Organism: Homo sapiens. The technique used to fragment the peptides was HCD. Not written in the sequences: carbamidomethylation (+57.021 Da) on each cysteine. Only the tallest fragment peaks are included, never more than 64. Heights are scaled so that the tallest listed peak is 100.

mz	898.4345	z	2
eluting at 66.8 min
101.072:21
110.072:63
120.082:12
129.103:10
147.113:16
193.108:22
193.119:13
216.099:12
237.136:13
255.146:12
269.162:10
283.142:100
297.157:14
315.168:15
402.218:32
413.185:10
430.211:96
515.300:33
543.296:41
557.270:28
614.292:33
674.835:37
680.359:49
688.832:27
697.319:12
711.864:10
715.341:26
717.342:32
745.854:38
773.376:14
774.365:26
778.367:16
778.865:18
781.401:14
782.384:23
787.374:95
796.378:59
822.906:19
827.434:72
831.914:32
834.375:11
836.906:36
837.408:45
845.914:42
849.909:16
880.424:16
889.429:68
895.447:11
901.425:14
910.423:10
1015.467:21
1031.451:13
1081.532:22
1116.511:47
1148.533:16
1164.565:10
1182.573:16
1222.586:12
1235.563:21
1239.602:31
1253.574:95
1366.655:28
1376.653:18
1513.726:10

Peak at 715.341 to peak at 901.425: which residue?
Peak-to-peak difference 186.084; matches tryptophan (W), residue mass 186.079.

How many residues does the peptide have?
Its length is 17 residues.

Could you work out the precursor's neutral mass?
The value is 1794.854 Da, the product of (m/z − 1.00728) and 2.

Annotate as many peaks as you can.
101.072 = immonium Q | 110.072 = immonium H | 120.082 = immonium F | 216.099 = internal-TN | 255.146 = a3 | 283.142 = b3 | 315.168 = internal-GGTV | 402.218 = a4 | 413.185 = b4-NH3 | 430.211 = b4 | 515.300 = a5 | 543.296 = b5 | 557.270 = y6 | 614.292 = y7 | 680.359 = b6 | 688.832 = b12 2+ | 715.341 = y8 | 717.342 = b13 2+ | 745.854 = b14 2+ | 781.401 = b7 | 787.374 = b15-H2O 2+ | 796.378 = b15 2+ | 836.906 = b16-H2O 2+ | 837.408 = b16-H2O 2+ M+1 | 845.914 = b16 2+ | 849.909 = y16 2+ | 889.429 = p-H2O 2+ | 895.447 = b8 | 901.425 = y9 | 1015.467 = y10 | 1081.532 = b9 | 1116.511 = y11 | 1164.565 = b10-H2O | 1182.573 = b10 | 1235.563 = y12-H2O | 1239.602 = b11 | 1253.574 = y12 | 1366.655 = y13 | 1376.653 = b12 | 1513.726 = y14

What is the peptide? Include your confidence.
1. PGQFIHTNWTGHGGTVS (99%)

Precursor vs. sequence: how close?
The expected m/z is 898.4292, making the error +5.9 ppm.

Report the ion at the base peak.
That's b3 at m/z 283.142, in other words the first 3 residues (PGQ), charge 1+.

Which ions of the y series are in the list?
y6, y7, y8, y9, y10, y11, y12, y13, y14 and y16.

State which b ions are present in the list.
b3, b4, b5, b6, b7, b8, b9, b10, b11, b12, b13, b14, b15 and b16.